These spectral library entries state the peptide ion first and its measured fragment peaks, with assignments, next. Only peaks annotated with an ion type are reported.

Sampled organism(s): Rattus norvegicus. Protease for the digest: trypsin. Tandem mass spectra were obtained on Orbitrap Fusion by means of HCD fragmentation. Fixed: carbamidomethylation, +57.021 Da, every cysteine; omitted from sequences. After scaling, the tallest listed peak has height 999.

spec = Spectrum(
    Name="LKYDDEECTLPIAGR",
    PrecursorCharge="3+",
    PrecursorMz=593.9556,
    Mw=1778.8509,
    peaks={513.314: (999, "y5"), 257.160: (229, "y5^2"), 303.177: (103, "y3"), 1136.452: (103, "b9-H2O"), 1154.465: (101, "b9"), 416.263: (76, "y4"), 626.399: (72, "y6"), 183.149: (62, "int LP-CO"), 133.043: (61, "immonium C(cam)"), 893.391: (61, "b7"), 727.444: (52, "y7"), 447.197: (43, "b7^2"), 242.186: (38, "b2"), 136.076: (37, "immonium Y"), 175.119: (33, "y1"), 496.289: (33, "y5-NH3"), 211.144: (28, "int LP"), 635.301: (24, "b5"), 282.180: (23, "int PIA"), 232.140: (20, "y2"), 286.153: (18, "y3-NH3"), 1267.549: (17, "b10"), 520.280: (17, "b4")}
)
Confidence in the match: 98%

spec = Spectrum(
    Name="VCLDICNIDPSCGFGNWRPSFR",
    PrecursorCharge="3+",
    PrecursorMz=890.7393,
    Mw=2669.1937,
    peaks={784.364: (999, "y13^2"), 1035.462: (348, "y17^2"), 260.106: (291, "b2"), 1206.052: (226, "y20^2"), 1149.518: (211, "y19^2"), 841.876: (191, "y14^2"), 1092.008: (181, "y18^2"), 488.217: (144, "b4"), 955.438: (134, "y16^2"), 389.148: (113, "int CLD"), 232.111: (70, "a2"), 898.421: (66, "y15^2"), 274.121: (45, "int CL"), 775.854: (42, "y13-NH3^2"), 506.274: (41, "y4"), 502.233: (40, "int CLDI"), 573.305: (37, "a5"), 246.127: (36, "int CL-CO"), 1026.942: (33, "y17-NH3^2"), 1286.068: (33, "y21^2"), 373.188: (32, "b3"), 133.043: (32, "immonium C(cam)"), 601.301: (24, "b5"), 175.119: (23, "y1"), 229.118: (21, "int LD"), 503.190: (19, "int DICN"), 1197.548: (19, "y20-NH3^2"), 612.303: (18, "y10^2"), 833.368: (18, "y14-NH3^2"), 735.839: (17, "y12^2"), 275.080: (16, "int CN"), 1026.449: (16, "y17-H2O^2"), 857.719: (14, "y21^3"), 1141.006: (13, "y19-NH3^2"), 342.203: (13, "int LDI"), 1002.492: (13, "y8-NH3")}
)
Confidence in the match: 99%

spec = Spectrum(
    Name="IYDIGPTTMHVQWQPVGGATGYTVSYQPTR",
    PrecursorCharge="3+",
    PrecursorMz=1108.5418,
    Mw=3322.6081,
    peaks={392.181: (999, "b3"), 1653.830: (937, "y16"), 1457.704: (849, "y14"), 827.412: (757, "y16^2"), 1171.573: (502, "y10"), 1272.622: (497, "y11"), 1670.810: (493, "b14"), 751.371: (456, "y6"), 951.488: (421, "y8"), 1410.197: (384, "y26^2"), 249.159: (382, "a2"), 373.219: (307, "y3"), 136.075: (273, "immonium Y"), 1400.691: (270, "y13"), 1524.743: (254, "b28^2"), 277.154: (226, "b2"), 169.133: (224, "int PV-CO"), 850.440: (208, "y7"), 1114.551: (206, "y9"), 1356.668: (185, "b12"), 1381.684: (183, "y25^2"), 1542.739: (166, "b13"), 836.404: (164, "b14^2 iso1"), 477.272: (164, "a4"), 835.902: (145, "b14^2"), 664.340: (143, "y5"), 1228.597: (142, "b11"), 449.203: (139, "int YDIG"), 562.288: (125, "b5"), 197.129: (124, "int PV"), 1343.666: (123, "y12"), 501.279: (121, "y4"), 1556.774: (119, "y15"), 1524.244: (117, "y28^2"), 882.435: (105, "y17-H2O^2"), 818.403: (98, "y16-H2O^2"), 382.208: (94, "int QPVG"), 159.091: (85, "immonium W"), 483.259: (83, "int PVGGAT"), 315.144: (80, "int QW"), 505.266: (78, "b4"), 311.172: (77, "int PVGG"), 175.119: (76, "y1")}
)
Confidence in the match: 99%

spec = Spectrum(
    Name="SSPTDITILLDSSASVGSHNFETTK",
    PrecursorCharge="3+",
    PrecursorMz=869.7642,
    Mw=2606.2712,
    peaks={1004.005: (999, "y19^2"), 314.135: (875, "int PTD"), 896.939: (864, "y17^2"), 811.747: (786, "y23^3"), 1020.474: (785, "y9"), 840.395: (712, "y16^2"), 953.480: (494, "y18^2"), 783.854: (480, "y15^2"), 1206.578: (429, "y11"), 1119.544: (359, "y10"), 1118.066: (352, "y21^2"), 427.218: (331, "int PTDI"), 1566.694: (293, "y15"), 199.108: (279, "int PT"), 1168.585: (263, "y22^2"), 147.076: (262, "a2"), 528.263: (242, "int PTDIT"), 1060.552: (237, "y20^2"), 171.113: (234, "int PT-CO"), 1451.681: (231, "y14"), 641.351: (229, "int PTDITI"), 1217.105: (227, "y23^2"), 726.336: (213, "y14^2"), 1277.607: (199, "y12"), 175.071: (197, "b2"), 296.124: (179, "int PTD-H2O"), 1679.786: (174, "y16"), 1364.649: (165, "y13"), 349.207: (156, "y3"), 739.361: (149, "y6"), 963.451: (146, "y8"), 215.139: (145, "int IT"), 328.223: (143, "int ITI"), 470.187: (143, "b5-H2O"), 601.281: (133, "b6"), 876.421: (128, "y7"), 995.003: (126, "y19-H2O^2"), 488.196: (124, "b5"), 583.271: (115, "b6-H2O"), 603.790: (108, "y11^2"), 510.739: (106, "y9^2"), 248.160: (100, "y2"), 888.433: (99, "y17-NH3^2"), 684.314: (98, "b7-H2O"), 1792.877: (97, "y17"), 797.400: (95, "b8-H2O"), 625.322: (90, "y5"), 478.249: (88, "y4"), 147.113: (84, "y1"), 254.111: (79, "b3-H2O")}
)
Confidence in the match: 99%